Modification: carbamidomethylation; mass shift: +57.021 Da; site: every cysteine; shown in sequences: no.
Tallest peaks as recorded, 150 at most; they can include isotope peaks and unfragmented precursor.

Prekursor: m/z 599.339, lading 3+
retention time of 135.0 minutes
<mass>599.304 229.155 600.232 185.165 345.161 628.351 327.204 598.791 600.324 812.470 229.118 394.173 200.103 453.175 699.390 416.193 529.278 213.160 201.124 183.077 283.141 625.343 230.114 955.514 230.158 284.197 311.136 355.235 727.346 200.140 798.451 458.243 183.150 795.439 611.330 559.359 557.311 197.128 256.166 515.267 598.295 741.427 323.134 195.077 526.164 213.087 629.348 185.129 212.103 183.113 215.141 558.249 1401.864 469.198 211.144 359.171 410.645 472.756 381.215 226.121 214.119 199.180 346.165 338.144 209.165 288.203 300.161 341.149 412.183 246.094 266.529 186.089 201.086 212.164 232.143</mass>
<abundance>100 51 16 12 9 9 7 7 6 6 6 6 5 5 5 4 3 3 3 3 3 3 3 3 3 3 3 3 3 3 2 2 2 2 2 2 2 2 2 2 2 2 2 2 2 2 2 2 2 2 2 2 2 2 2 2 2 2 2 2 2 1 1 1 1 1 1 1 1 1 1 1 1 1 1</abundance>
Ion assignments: 183.077 (int. EA-H2O), 185.129 (int. AL), 185.165 (a2), 200.103 (int. AQ), 201.086 (int. EA), 201.124 (int. VE-CO), 211.144 (y2-H2O), 212.103 (int. QT-H2O), 213.160 (b2), 214.119 (int. VN), 226.121 (int. QP), 229.118 (int. VE), 229.155 (y2), 230.114 (int. QT), 230.158 (y2 13C), 256.166 (int. ALA), 284.197 (int. VAL), 327.204 (b3), 345.161 (int. VNM), 346.165 (int. VNM 13C), 355.235 (int. VALA), 416.193 (int. NMVA), 458.243 (b4), 557.311 (b5), 628.351 (b6), 741.427 (b7), 795.439 (b8-NH3), 812.470 (b8)
Peptide call: IVNMVALAVVEAQTQPL
How sure: 0.99
Molecular formula: C80H138N20O24S | Calculated monoisotopic mass: 1794.9914 Da | Intensity explained: 41% | Bond coverage: 8 of 16 | Precursor neutral mass: 1794.995 Da

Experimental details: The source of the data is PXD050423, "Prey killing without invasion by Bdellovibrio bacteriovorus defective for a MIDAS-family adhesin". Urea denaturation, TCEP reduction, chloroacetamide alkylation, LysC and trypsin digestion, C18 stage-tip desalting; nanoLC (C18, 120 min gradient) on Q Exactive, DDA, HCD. Sample details: organism: Escherichia coli prey with Bdellovibrio bacteriovorus predator; strain: B. bacteriovorus HD100 Δbd0875 on E. coli S17-1; material: empty bdelloplasts enriched by Percoll gradient; genotype: predator deletion of bd0875 (MIDAS adhesin). Digestion of the proteins employed trypsin. Recorded with HCD fragmentation (instrument: Q Exactive).